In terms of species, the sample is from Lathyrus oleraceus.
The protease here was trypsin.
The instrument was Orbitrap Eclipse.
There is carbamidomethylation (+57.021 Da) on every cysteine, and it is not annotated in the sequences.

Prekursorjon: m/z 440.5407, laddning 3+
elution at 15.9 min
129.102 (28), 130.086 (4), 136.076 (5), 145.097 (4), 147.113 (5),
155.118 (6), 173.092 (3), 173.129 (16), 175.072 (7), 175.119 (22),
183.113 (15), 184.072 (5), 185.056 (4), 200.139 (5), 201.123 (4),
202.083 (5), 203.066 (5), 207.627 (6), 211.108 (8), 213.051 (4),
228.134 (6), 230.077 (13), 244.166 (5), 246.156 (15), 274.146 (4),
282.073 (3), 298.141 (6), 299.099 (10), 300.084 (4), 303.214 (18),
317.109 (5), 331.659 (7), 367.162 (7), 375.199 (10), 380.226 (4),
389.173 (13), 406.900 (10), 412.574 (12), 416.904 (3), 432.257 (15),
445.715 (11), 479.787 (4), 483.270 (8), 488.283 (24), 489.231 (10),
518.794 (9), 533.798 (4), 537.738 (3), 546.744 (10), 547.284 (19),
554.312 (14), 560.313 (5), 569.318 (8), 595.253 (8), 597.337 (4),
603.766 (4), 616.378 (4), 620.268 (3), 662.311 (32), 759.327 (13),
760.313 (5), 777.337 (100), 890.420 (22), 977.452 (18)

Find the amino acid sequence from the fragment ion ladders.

The neutral mass of the precursor (m/z 440.5407, 3+) is 1318.600 Da.

y series, read from the C-terminus, beginning at water plus a proton (19.018):
y1 175.119: +156.101 = R
y2 303.214: +128.095 = K
y3 432.257: +129.043 = E
y4 547.284: +115.027 = D
y5 662.311: +115.027 = D
y6 777.337: +115.026 = D
y7 890.420: +113.083 = L/I
y8 977.452: +87.032 = S
Difference between MH+ and the last y ion: 342.16 = unidentified residues

Reading, N- to C-terminus: [gap 342.16]SLDDDEKR (unresolved stretches are given as masses). L stands for leucine or isoleucine, which have the same mass.

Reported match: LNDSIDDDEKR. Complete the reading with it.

- LND: calculated 342.154, observed 342.16
The whole peptide comes to 1318.600 Da, against 1318.600 measured.

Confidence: 99%
Peak assignments: y1+ (175.12) | y2+ (303.21) | y3+ (432.26) | y4+ (547.28) | y4++ (274.15) | y5+ (662.31) | y5++ (331.66) | y6+ (777.34) | y6++ (389.17) | y7+ (890.42) | y7++ (445.72) | y8+ (977.45) | y8++ (489.23) | y9++ (546.74) | y10++ (603.77) | b2+ (228.13) | y3-H2O++ (207.63) | y6-H2O+ (759.33) | y6-NH3+ (760.31) | y9-H2O++ (537.74) | y10-NH3++ (595.25) | b2-NH3+ (211.11) | a2+ (200.14) | int(SI-CO) (173.13) | int(DS-CO) (175.07) | int(SI-H2O) (183.11) | int(DS-H2O) (185.06) | int(SI) (201.12) | int(ND-CO) (202.08) | int(DS) (203.07) | int(ND) (230.08) | int(NDS-H2O) (299.10) | int(NDS) (317.11)